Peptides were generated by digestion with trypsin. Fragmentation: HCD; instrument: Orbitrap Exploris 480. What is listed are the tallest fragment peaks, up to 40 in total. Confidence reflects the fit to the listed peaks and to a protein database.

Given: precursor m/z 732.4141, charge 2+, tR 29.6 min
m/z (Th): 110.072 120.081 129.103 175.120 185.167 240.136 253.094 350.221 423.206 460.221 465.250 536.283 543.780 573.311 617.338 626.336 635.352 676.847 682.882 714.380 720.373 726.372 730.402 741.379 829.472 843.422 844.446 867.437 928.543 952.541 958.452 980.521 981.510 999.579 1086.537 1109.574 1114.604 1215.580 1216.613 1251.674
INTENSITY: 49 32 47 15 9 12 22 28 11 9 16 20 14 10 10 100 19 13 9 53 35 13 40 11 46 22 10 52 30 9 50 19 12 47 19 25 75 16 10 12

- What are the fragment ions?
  [(175.12, "y1"), (730.40, "y6"), (829.47, "y7"), (928.54, "y8"), (999.58, "y9"), (1114.60, "y10"), (1251.67, "y11"), (626.34, "y11++"), (682.88, "y12++"), (350.22, "b3"), (465.25, "b4"), (536.28, "b5"), (635.35, "b6"), (617.34, "b6-H2O"), (185.17, "a2"), (253.09, "int(HD)"), (110.07, "H immonium")]

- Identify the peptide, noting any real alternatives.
  VLHDAVVWQLAGR
Estimated probability: 99%

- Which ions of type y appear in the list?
  y1, y6, y7, y8, y9, y10, y11 and y12.

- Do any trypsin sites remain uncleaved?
  None present.